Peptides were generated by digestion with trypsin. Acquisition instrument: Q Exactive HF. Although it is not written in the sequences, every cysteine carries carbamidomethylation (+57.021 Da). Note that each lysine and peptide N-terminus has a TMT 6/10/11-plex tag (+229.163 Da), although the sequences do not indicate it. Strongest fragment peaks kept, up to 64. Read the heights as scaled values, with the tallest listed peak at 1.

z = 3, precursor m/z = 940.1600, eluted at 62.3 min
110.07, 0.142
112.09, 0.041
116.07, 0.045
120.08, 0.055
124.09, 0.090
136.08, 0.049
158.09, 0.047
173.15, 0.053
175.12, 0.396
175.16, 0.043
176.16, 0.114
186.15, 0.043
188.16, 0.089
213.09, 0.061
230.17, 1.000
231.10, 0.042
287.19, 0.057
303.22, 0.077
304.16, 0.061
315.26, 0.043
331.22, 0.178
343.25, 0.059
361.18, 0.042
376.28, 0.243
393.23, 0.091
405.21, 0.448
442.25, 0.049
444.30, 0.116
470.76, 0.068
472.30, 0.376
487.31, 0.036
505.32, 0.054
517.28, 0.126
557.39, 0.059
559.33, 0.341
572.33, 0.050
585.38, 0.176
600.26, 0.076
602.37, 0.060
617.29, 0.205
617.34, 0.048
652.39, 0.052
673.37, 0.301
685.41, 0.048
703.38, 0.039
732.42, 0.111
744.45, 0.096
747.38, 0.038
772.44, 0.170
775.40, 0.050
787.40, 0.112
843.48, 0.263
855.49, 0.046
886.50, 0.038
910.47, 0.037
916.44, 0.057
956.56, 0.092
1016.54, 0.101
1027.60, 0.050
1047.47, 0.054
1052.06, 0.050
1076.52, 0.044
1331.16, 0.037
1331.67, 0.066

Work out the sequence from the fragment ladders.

Precursor neutral mass is 2817.458 Da (m/z 940.1600, charge state 3+).

From the C-terminus, the y series, with water plus one proton (19.018) as its origin:
y1 175.12: +156.10 = R
y2 304.16: +129.04 = E
y3 405.21: +101.05 = T
y5 617.29: +212.08 = possibly D + P (order not shown)
y7 787.40: +170.11 = possibly A + V, or G + L/I (order not shown)
y8 916.44: +129.04 = E
y9 1047.47: +131.03 = M
Interval from the last y ion to the full peptide (MH+): 1771.00 = a gap, not read here

The b-ion series, read from the N-terminus, with a start of 1.007 (one proton):
b1 331.22: +330.21 = T with the terminal +229.16
b2 444.30: +113.08 = L/I
b3 559.33: +115.03 = D
b4 673.37: +114.04 = N
b5 772.44: +99.07 = V
b6 843.48: +71.04 = A
b7 956.56: +113.08 = L/I
b8 1027.60: +71.04 = A

b 1027.60 plus y 1047.47 differs from the neutral mass plus two protons by 744.40 = a gap, not read here

That gives TLDNVALA[744.40 Da]ME[170.11 Da][212.08 Da]TER; these steps do not settle the rest. Mass does not tell L from I, so L stands for either.

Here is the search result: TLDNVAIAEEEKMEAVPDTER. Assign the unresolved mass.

Gap 744.40 -> EEEK[TMT6plex] (744.386)
Gap 170.11 -> AV (170.106)
Gap 212.08 -> PD (212.080)
The whole peptide comes to 2817.447 Da, against 2817.458 measured.

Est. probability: 0.99
Fragment assignments: cleaved tag (230.17), y3 (405.21), y1 (175.12), b3 (559.33), b4 (673.37), b6 (843.48), y5 (617.29), b1 (331.22), b5 (772.44), b2 (444.30), y7 (787.40), b14^2 (1016.54), a5 (744.45), b7 (956.56), a1 (303.22), y5-NH3 (600.26), y2 (304.16), int(PD) (213.09), y8 (916.44), y9 (1047.47), b15^2 (1052.06), b8 (1027.60), y1-NH3 (158.09), int(TE) (231.10), imm R-NH3 (112.09), b12^2 (886.50), int(EK) (487.31)